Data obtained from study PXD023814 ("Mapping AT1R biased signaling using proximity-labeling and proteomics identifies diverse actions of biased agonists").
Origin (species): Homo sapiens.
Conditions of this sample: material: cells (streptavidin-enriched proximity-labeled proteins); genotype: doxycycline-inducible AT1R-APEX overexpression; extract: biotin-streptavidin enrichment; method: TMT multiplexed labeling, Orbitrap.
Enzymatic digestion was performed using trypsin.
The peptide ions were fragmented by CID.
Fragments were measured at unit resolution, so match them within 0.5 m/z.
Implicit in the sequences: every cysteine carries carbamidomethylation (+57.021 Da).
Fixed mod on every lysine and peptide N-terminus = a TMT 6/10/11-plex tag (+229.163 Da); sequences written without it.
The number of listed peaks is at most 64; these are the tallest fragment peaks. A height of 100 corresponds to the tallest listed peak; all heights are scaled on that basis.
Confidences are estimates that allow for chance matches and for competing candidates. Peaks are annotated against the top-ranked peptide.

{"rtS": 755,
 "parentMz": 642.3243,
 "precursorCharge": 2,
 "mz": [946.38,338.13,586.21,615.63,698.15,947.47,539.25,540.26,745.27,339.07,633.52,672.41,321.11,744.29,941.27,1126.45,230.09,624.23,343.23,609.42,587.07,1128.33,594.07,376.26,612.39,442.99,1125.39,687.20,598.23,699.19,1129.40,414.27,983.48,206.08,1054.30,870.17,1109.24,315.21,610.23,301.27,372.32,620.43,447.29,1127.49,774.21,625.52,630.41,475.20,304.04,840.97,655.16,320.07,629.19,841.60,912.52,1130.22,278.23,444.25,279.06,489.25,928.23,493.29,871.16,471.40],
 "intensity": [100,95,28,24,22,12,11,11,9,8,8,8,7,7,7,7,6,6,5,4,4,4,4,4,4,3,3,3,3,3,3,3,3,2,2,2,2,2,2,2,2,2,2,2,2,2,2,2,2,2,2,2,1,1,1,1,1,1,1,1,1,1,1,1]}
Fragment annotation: 338.13 is y2, 698.15 is y6, 870.17 is y8, 941.27 is y9, 343.23 is b1, 414.27 is b2, 586.21 is b4, 687.20 is b5, 946.38 is b8, 321.11 is y2-NH3, 315.21 is a1, 587.07 is b4 iso1, 699.19 is y6 iso1, 871.16 is y8 iso1, 947.47 is b8 iso1
Call: IAGDTSGDYR [99%]
Modifications: only the fixed ones
Elemental formula: C51[13C]4H87N14[15N]O20
Calculated monoisotopic mass: 1282.6356 Da
Matched intensity: 61%
Protein: Annexin A7 (ANXA7, P20073)
Protein positions: 470-479
Species: Homo sapiens
Stretches of unproven order: G3-D4, S6-D8, Y9-R10